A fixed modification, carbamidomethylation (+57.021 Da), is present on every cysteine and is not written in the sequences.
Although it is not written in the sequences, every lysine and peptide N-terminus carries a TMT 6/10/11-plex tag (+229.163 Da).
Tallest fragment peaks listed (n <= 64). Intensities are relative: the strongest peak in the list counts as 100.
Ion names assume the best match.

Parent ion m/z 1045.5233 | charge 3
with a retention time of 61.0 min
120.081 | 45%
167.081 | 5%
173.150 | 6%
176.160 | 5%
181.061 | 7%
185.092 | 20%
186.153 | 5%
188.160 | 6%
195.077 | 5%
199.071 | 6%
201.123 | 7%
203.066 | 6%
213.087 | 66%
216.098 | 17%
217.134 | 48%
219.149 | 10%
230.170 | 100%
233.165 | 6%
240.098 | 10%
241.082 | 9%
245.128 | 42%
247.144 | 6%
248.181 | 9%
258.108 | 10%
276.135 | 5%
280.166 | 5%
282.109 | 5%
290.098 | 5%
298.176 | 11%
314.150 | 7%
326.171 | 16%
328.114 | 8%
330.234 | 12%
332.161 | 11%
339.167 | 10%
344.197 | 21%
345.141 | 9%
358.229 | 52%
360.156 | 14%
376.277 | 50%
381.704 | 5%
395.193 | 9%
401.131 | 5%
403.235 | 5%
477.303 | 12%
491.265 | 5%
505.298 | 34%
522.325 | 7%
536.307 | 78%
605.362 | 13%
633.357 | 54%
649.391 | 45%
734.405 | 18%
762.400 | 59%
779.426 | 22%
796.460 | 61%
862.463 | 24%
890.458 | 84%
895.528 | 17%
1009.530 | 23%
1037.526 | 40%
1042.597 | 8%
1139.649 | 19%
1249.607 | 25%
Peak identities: 376.277 [y1 +K]; 536.307 [y2 +C]; 649.391 [y3 +I]; 796.460 [y4 +F]; 895.528 [y5 +V]; 1042.597 [y6 +F]; 1139.649 [y7 +P]; 358.229 [b1 +Q]; 505.298 [b2 +F]; 633.357 [b3 +Q]; 762.400 [b4 +E]; 890.458 [b5 +Q]; 1037.526 [b6 +F]; 1249.607 [b8 +PD]; 779.426 [y4-NH3]; 330.234 [a1]; 477.303 [a2]; 605.362 [a3]; 734.405 [a4]; 862.463 [a5]; 1009.530 [a6]; 167.081 [int(SP-H2O)]; 185.092 [int(SP)]; 201.123 [int(IS)]; 203.066 [int(SD)]; 213.087 [int(PD)]; 216.098 [int(SQ)]; 217.134 [int(FP-CO)]; 219.149 [int(FV-CO)]; 240.098 [int(QE-H2O)]; 245.128 [int(FP)]; 247.144 [int(FV)]; 258.108 [int(QE)]; 276.135 [int(FQ)]; 290.098 [int(SDS)]; 314.150 [int(SPF-H2O)]; 326.171 [int(PDI)]; 332.161 [int(SPF)]; 344.197 [int(PFV)]; 345.141 [int(SQE)]; 360.156 [int(FPD)]; 491.265 [int(PFVF)]; 120.081 [imm. F]; 230.170 [tag ion]
Candidate peptides:
- QFQEQFPDISQESDSPFVFICK (confident, 99%)
Molecular formula: C137[13C]8H214N30[15N]2O43S; Monoisotopic mass: 3133.5472 Da; Precursor error: +0.3 ppm; Matched intensity: 90%; Cleavages seen: 14 of 21; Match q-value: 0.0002; Protein: Thyroid hormone receptor interactor 4 (Trip4, A0ABK0LWZ7); Species: Rattus norvegicus; Measured neutral mass: 3133.548 Da; Residues the ladder does not order: P7-D8, I9-S15

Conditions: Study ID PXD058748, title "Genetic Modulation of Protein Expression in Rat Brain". The specimen is from Rattus norvegicus. Recorded for this sample: material: whole brain. Peptides were produced with trypsin as the protease. Which instrument and fragmentation? Orbitrap Fusion and HCD.